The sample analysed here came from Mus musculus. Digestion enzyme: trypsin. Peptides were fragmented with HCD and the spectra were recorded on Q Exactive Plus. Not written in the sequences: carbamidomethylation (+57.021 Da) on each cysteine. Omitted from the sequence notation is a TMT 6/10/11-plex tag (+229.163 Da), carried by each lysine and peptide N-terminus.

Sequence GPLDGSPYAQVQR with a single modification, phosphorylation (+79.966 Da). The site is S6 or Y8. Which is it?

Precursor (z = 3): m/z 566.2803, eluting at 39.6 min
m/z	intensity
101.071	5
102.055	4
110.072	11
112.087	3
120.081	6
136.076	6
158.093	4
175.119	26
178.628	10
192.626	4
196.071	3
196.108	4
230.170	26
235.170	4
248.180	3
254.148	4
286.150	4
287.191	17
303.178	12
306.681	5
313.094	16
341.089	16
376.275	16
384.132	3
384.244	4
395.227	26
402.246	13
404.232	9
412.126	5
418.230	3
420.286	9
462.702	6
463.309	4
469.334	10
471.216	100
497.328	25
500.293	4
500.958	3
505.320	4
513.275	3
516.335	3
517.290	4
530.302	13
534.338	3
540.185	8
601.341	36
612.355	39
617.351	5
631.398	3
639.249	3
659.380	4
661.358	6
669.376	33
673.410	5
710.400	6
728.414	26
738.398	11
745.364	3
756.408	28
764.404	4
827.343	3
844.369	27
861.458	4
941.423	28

So it is Y8: GPLDGSPY[+79.9663]AQVQR. y7++ at 471.216, b6 at 756.408 and y7 at 941.423 can be matched with the modification on Y8, but not with it on S6.

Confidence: fairly confident
Alternatives: GPLDGS[+79.9663]PYAQVQR, doubtful
Peak annotations, taking the likeliest candidate:
| m/z | ion |
|---|---|
| 175.119 | y1 |
| 303.178 | y2 |
| 402.246 | y3 |
| 530.302 | y4 |
| 601.341 | y5 |
| 844.369 | y6 |
| 941.423 | y7 |
| 471.216 | y7++ |
| 287.191 | b1 |
| 384.244 | b2 |
| 497.328 | b3 |
| 612.355 | b4 |
| 669.376 | b5 |
| 756.408 | b6 |
| 158.093 | y1-NH3 |
| 286.150 | y2-NH3 |
| 513.275 | y4-NH3 |
| 827.343 | y6-NH3 |
| 462.702 | y7-NH3++ |
| 738.398 | b6-H2O |
| 469.334 | a3 |
| 728.414 | a6 |
| 313.094 | internal PY[+79.9663]-CO |
| 341.089 | internal PY[+79.9663] |
| 412.126 | internal PY[+79.9663]A |
| 540.185 | internal PY[+79.9663]AQ |
| 639.249 | internal PY[+79.9663]AQV |
| 101.071 | imm. Q |
| 112.087 | imm. R-NH3 |
| 136.076 | imm. Y |
| 230.170 | whole tag |